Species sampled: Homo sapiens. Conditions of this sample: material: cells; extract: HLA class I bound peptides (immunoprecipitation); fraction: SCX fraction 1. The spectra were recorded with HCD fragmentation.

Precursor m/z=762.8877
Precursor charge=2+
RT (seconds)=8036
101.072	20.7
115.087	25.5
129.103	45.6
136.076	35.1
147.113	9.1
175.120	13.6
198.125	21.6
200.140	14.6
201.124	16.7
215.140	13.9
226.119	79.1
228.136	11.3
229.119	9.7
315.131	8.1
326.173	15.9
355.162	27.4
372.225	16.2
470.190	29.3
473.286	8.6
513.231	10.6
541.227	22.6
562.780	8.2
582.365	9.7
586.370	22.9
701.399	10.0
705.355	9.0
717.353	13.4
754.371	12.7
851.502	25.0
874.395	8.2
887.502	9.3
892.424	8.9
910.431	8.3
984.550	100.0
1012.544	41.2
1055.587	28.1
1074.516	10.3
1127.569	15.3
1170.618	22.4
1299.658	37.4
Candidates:
- PQEDAPSVDIANIR, confident, 99%
PTMs: none
Molecular formula: C64H105N19O24
Theoretical neutral mass: 1523.7580 Da
Precursor mass error: +1.9 ppm
Intensity explained: 63%
From protein: Transketolase (TKT, P29401)
Residues: 289-302
Organism: Homo sapiens
Neutral mass: 1523.761 Da
Residues the ladder does not order: P1-Q2, S7-V8, A11-I13
Assignments: y(1) = 175.120 | y(4) = 473.286 | y(5) = 586.370 | y(6) = 701.399 | y(8) = 887.502 | y(9) = 984.550 | y(10) = 1055.587 | y(11) = 1170.618 | y(12) = 1299.658 | b(2) = 226.119 | b(3) = 355.162 | b(4) = 470.190 | b(5) = 541.227 | y(13)-18^2+ = 705.355 | a(2) = 198.125 | a(5) = 513.231 | prec-17^2+ = 754.371 | int(NI-28) = 200.140 | int(DI-28) = 201.124 | int(NI) = 228.136 | int(DI) = 229.119 | immonium Q = 101.072